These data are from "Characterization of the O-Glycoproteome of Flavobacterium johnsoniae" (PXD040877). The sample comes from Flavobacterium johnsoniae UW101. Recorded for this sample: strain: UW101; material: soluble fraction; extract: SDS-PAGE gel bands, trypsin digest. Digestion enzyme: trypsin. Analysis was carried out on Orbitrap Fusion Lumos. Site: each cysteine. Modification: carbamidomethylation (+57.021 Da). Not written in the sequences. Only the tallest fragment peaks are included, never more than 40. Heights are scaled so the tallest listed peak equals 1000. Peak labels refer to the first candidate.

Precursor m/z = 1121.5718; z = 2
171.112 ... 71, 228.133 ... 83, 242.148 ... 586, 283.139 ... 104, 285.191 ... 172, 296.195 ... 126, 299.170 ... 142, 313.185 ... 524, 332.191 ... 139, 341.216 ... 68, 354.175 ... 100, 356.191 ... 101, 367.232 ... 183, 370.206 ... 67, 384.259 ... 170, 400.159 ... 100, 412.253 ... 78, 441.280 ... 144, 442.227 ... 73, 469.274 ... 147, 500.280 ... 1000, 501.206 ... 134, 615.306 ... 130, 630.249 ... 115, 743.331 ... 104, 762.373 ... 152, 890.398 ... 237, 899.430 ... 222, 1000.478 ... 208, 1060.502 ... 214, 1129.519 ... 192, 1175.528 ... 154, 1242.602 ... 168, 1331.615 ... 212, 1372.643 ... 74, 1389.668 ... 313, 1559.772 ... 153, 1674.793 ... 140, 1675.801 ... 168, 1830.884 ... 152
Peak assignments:
* 332.191 = y3 +NAK
* 500.280 = y5 +PA
* 615.306 = y6 +D
* 762.373 = y7 +F
* 899.430 = y8 +H
* 1000.478 = y9 +T
* 1129.519 = y10 +E
* 1242.602 = y11 +I
* 1389.668 = y12 +F
* 1559.772 = y14 +GI
* 1674.793 = y15 +D
* 1830.884 = y17 +GV
* 242.148 = b3 +AGI
* 313.185 = b4 +A
* 412.253 = b5 +V
* 469.274 = b6 +G
* 1372.643 = y12-NH3
* 285.191 = a4
* 384.259 = a5
* 441.280 = a6
* 171.112 = internal GI
* 228.133 = internal AVG
* 283.139 = internal PAN
* 341.216 = internal GIAV
* 354.175 = internal PANA
* 400.159 = internal HFD
* 501.206 = internal THFD
* 1675.801 = y15 13C
Suggested sequence: AGIAVGVDGIFIETHFDPANAK - confident
Modified residues: none | Elemental formula: C102H156N26O31 | Calculated mass: 2241.1430 Da | Backbone bonds with an ion: 15 of 21 | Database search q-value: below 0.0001 | Order not fixed by the main ion series: A1-I3, G9-I10, P18-A19, N20-K22